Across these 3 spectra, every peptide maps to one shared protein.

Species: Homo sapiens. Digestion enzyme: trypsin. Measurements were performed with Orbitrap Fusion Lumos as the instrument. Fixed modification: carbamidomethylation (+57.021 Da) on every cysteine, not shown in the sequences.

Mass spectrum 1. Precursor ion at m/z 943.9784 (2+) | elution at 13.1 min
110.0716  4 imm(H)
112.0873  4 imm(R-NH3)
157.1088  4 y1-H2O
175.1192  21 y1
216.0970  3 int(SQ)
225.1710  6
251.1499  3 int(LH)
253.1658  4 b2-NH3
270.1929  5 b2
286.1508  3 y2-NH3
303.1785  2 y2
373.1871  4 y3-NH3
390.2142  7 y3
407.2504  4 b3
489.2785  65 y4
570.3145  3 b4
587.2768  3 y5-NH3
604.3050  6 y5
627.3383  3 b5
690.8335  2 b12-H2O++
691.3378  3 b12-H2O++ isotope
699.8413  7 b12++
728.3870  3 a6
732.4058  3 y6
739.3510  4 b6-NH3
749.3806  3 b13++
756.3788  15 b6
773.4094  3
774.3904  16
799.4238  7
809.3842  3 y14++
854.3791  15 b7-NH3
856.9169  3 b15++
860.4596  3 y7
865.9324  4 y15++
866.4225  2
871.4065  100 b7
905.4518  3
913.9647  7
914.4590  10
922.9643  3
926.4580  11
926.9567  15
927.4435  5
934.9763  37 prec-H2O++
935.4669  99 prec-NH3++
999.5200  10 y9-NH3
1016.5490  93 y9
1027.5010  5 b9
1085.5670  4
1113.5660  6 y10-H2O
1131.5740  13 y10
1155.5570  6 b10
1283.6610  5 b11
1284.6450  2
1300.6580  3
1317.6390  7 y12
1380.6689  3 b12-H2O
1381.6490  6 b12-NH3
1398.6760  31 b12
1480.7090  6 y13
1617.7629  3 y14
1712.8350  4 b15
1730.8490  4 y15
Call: RLHYGEN[Deamidated]GVQKDVSQR
Posterior probability: 0.99

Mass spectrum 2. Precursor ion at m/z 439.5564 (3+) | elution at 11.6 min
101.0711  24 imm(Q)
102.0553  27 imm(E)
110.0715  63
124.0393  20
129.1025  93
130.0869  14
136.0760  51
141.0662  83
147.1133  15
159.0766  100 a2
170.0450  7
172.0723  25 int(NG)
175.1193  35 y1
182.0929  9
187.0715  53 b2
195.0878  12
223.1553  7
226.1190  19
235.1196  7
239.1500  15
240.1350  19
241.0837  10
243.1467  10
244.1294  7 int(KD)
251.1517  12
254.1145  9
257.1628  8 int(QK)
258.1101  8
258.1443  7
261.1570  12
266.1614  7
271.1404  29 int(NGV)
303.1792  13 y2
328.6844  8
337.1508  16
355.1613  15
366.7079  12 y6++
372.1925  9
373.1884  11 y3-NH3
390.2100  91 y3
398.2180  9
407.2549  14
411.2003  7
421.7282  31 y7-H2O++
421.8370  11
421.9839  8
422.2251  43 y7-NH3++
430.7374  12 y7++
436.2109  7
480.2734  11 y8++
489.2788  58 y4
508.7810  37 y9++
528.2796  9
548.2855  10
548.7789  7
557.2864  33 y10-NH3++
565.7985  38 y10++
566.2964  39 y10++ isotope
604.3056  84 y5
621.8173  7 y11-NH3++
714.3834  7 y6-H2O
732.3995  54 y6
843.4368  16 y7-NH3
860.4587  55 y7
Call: GENGVQKDVSQR
Posterior probability: 0.99

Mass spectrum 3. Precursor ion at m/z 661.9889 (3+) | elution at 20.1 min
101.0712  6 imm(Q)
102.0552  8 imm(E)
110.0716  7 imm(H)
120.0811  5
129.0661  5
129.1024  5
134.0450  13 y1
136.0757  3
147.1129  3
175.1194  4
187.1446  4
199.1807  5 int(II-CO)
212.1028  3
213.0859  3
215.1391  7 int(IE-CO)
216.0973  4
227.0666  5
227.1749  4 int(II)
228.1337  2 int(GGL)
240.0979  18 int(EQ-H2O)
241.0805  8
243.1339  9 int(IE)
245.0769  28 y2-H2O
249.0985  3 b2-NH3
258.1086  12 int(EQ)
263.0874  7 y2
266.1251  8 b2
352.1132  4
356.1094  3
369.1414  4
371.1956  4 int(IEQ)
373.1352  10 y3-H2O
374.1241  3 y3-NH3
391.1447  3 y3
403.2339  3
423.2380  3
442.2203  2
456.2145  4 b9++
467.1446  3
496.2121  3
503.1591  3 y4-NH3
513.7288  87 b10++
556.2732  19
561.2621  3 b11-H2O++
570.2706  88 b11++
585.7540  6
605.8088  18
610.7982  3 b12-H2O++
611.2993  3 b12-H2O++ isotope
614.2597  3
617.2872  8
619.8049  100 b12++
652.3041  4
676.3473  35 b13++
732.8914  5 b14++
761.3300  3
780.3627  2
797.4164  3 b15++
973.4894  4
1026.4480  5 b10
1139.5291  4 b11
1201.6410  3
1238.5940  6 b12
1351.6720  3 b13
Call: HQHGSHGGLDIVIIEQED
Posterior probability: 0.99

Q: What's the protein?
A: Semenogelin-1 (SEMG1, P04279).

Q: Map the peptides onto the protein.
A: RLHYGENGVQKDVSQR (357-372), GENGVQKDVSQR (361-372), HQHGSHGGLDIVIIEQED (426-443).

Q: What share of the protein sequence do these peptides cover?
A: Together they cover 34 out of 462 residues (7%).